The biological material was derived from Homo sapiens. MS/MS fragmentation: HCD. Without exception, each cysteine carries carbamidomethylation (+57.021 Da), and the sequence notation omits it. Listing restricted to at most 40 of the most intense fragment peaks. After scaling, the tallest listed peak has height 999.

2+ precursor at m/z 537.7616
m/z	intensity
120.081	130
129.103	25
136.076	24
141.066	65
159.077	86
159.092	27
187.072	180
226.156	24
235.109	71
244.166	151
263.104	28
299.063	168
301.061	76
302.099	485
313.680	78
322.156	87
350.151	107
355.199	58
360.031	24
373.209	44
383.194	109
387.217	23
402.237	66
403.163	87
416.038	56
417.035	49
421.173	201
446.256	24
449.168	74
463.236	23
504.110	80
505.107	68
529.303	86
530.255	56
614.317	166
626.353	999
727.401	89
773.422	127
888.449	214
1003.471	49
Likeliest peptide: ADDFPGVEPK, probability 99%
Calculated monoisotopic mass: 1073.5029 Da
Error: +5.3 ppm
Intensity explained: 71%
Bonds covered: 7 of 9
Protein: Stromelysin-2 (MMP10, P09238)
Position in protein: 426-435
Order not shown by the fragments: G6-V7, P9-K10
Fragment matches: 626.35 is y6; 302.10 is b3; 888.45 is y8; 421.17 is a4; 187.07 is b2; 244.17 is y2; 120.08 is immonium F; 773.42 is y7; 383.19 is int(PGVE); 159.08 is a2; 529.30 is y5; 313.68 is y6²⁺; 449.17 is b4; 235.11 is int(DF-CO); 355.20 is y3-H2O; 1003.47 is y9; 373.21 is y3; 263.10 is int(DF); 129.10 is y1-H2O; 226.16 is y2-H2O; 387.22 is y7²⁺